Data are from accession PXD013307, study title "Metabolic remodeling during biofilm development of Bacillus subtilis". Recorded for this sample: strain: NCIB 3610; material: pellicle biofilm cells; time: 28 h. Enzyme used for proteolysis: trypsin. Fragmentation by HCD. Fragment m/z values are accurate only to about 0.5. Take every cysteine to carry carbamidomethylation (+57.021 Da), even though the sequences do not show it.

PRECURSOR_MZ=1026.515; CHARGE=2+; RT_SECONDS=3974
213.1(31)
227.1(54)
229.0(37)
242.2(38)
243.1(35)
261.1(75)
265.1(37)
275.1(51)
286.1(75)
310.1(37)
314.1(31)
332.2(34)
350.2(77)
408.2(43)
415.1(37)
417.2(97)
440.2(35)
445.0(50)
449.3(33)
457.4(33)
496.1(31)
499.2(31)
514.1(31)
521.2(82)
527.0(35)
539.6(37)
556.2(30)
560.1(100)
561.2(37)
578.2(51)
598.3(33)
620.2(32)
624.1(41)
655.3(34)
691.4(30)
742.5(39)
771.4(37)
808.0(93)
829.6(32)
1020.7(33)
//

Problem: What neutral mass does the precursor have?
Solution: Multiplying (m/z − 1.00728) by 2 gives a neutral mass of 2051.015 Da.

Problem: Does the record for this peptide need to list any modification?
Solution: Modifications to report: none.

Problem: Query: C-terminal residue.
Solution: The residue is lysine (K).

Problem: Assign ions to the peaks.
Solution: 521.2 is y5, 350.2 is b3, 261.1 is y3, 578.2 is b5, 408.2 is y4, 624.1 is y12++, 265.1 is a2, 1020.7 is y10, 620.2 is y6, 691.4 is y7

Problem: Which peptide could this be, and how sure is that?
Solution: EYGIDLDPETEVAVLFGGK, 99%

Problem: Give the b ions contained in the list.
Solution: b3 and b5.